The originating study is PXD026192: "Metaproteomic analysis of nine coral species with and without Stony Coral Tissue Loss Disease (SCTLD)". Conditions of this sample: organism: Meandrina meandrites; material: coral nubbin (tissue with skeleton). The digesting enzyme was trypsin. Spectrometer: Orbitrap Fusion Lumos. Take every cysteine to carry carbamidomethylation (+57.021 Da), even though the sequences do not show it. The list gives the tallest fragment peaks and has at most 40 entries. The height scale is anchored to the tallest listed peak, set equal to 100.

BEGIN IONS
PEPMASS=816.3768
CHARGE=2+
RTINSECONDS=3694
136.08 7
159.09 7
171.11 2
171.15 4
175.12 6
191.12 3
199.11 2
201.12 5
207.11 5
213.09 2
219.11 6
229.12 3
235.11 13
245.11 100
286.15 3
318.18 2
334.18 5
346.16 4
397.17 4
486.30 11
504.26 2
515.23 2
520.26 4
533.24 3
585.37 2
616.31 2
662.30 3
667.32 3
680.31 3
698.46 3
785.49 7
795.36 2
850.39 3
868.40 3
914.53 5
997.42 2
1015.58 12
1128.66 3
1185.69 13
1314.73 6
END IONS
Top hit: YAVWFGGSM[Oxidation]LASTPE, probability 99%
Mods: oxidation on M9
Chemical formula: C75H106N16O23S
Matched intensity: 58%
Bond coverage: 7 of 14
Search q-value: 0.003
Neutral mass: 1630.739 Da
Peptide ends: one end was not made by the enzyme
Residues the ladder does not order: Y1-A2, G6-S8, M9-S12, P14-E15
Annotated peaks: 136.08: imm(Y); 159.09: imm(W); 171.11: int AV; 199.11: int TP; 207.11: a2; 235.11: b2; 245.11: y2; 334.18: b3; 346.16: y3; 520.26: b4; 667.32: b5; 850.39: b8-H2O; 868.40: b8; 997.42: b9-H2O